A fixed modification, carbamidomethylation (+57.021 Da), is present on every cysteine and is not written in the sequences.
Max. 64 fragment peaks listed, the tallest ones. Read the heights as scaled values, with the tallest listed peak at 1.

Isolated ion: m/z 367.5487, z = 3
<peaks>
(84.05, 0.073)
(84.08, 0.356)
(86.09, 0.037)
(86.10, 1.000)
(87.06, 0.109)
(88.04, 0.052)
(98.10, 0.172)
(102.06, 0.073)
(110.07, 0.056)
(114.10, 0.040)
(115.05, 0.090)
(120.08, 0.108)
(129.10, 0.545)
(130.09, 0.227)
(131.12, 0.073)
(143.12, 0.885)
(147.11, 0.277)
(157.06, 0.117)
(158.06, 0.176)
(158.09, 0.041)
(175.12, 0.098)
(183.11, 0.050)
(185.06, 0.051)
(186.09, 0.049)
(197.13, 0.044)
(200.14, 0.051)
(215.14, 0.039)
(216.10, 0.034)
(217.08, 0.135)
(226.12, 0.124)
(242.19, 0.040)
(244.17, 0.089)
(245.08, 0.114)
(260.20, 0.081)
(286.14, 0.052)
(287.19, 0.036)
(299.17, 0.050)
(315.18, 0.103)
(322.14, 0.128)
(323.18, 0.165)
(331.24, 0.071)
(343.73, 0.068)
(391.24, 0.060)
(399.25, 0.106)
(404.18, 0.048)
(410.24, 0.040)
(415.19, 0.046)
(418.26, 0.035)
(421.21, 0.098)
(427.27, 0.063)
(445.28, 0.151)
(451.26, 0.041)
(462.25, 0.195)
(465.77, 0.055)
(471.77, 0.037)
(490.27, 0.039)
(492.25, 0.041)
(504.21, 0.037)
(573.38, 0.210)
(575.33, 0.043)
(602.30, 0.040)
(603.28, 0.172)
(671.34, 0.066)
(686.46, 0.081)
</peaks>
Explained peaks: {"Imm-K-NH3": 84.08, "Imm-L/I": 86.10, "Imm-N": 87.06, "y1-H2O": 129.10, "y1-NH3": 130.09, "y1": 147.11, "y2-H2O": 242.19, "y2": 260.20, "y5 2+": 287.19, "internal NAI": 299.17, "y3": 331.24, "y6 2+": 343.73, "b4": 415.19, "y4-H2O": 427.27, "y4": 445.28, "y5": 573.38, "y6": 686.46}
First choice: (+42.01)-LN(+0.98)SGLKNAIK
Conf.: confident, 99%
Error: +0.5 ppm
Matched intensity: 43%
Bond coverage: 6 of 9
Order taken from the database: L1-G4

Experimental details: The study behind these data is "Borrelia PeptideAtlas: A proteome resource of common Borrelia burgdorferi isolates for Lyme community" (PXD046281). Sample origin: Borreliella burgdorferi.